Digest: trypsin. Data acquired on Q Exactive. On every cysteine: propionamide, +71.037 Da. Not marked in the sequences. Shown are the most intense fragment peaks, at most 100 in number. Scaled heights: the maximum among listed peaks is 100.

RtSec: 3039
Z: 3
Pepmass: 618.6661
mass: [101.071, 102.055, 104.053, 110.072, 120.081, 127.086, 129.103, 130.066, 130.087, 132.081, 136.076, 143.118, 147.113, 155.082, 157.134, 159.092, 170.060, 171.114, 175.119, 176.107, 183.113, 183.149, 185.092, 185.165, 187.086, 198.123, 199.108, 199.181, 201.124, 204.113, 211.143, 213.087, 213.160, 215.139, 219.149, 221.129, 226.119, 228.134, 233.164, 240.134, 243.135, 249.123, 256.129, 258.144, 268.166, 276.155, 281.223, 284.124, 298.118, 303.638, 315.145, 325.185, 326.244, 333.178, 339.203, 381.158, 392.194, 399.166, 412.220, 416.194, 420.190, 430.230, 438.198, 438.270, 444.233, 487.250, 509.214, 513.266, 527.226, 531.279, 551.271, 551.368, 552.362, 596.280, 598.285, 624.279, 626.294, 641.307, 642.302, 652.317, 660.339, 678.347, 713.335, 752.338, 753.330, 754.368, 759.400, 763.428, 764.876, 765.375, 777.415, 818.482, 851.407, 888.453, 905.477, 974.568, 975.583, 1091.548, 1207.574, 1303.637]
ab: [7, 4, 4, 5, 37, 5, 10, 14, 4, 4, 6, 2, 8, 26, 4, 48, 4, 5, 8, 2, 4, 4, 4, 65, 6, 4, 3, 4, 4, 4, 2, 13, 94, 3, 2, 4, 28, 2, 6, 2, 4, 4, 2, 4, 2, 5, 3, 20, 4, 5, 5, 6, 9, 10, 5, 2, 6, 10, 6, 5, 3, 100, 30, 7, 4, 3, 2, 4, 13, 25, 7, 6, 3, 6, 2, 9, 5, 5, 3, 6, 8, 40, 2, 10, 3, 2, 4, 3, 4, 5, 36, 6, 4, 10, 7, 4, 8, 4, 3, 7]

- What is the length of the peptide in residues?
  17 residues long.

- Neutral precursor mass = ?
  Evaluating 3 × (m/z − 1.00728) gives 1852.976 Da.

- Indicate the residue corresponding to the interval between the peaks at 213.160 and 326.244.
  A residue mass of 113.084, that of leucine or isoleucine (L/I), matches the observed gap of 113.084.

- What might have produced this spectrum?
  VLLPGAPDWQVFTPGEK [0.99]

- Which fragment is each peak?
  101.071  imm. Q
102.055  imm. E
120.081  imm. F
127.086  internal-PG-CO
129.103  y1-H2O
130.087  y1-NH3
147.113  y1
155.082  internal-PG
159.092  imm. W
171.114  internal-TP-CO
183.149  internal-LP-CO
185.092  internal-PD-CO
185.165  a2
199.108  internal-TP
211.143  internal-LP
213.087  internal-PD
213.160  b2
221.129  internal-FT-CO
226.119  internal-PGA
228.134  internal-QV
249.123  internal-FT
256.129  internal-TPG
258.144  y2-H2O
268.166  internal-LPG
276.155  y2
284.124  internal-APD
315.145  internal-WQ
326.244  b3
333.178  y3
339.203  internal-LPGA
399.166  internal-PDW
412.220  y4-H2O
430.230  y4
438.198  internal-PGAPD
444.233  y8-H2O 2+
513.266  y5-H2O
527.226  internal-PDWQ
531.279  y5
624.279  internal-PGAPDW
626.294  internal-PDWQV
652.317  y11 2+
660.339  y6-H2O
678.347  y6
759.400  y7-H2O
764.876  y14 2+
765.375  y14 2+ 13C
777.415  y7
888.453  y8-NH3
905.477  y8
1091.548  y9
1303.637  y11

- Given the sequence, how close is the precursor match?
  Since the calculated m/z is 618.6647, the error works out to +2.2 ppm.

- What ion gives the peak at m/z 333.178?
  The peak at m/z 333.178 is assigned to y3, which represents the last 3 residues (GEK), charge 1+.

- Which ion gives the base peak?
  Assignment for m/z 430.230: y4, i.e. the last 4 residues (PGEK), charge 1+.

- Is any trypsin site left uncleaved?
  Count: 0.